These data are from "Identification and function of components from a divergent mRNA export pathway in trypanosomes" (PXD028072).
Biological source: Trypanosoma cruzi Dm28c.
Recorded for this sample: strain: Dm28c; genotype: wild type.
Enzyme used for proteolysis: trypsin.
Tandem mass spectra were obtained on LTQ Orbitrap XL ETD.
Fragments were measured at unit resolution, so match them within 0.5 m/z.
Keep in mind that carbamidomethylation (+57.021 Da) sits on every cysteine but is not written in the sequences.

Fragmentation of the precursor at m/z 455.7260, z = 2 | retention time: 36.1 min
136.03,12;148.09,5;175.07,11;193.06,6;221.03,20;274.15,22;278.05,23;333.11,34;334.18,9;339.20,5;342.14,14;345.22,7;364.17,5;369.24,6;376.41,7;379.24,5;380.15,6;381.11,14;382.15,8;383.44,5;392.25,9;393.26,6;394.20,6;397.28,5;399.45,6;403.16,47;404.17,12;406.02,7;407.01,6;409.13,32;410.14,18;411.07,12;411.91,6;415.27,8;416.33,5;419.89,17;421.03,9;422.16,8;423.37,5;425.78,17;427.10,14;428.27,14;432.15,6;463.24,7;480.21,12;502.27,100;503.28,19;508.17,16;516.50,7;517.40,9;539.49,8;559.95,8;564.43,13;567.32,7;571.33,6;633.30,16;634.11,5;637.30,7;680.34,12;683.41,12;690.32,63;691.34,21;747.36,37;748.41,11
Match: YGGMVEVR
Match probability: 99%
Runners-up: none
Formula: C39H63N11O12S
Matched intensity: 55%
Observed mass: 909.437 Da
Assigned peaks:
175.07  y1
193.06  a2
221.03  b2
274.15  y2
278.05  b3
381.11  a4
403.16  y3
404.17  y3 13C
409.13  b4
480.21  a5
502.27  y4
503.28  y4 13C
508.17  b5
633.30  y5
634.11  y5 13C
637.30  b6
690.32  y6
691.34  y6 13C
747.36  y7
748.41  y7 13C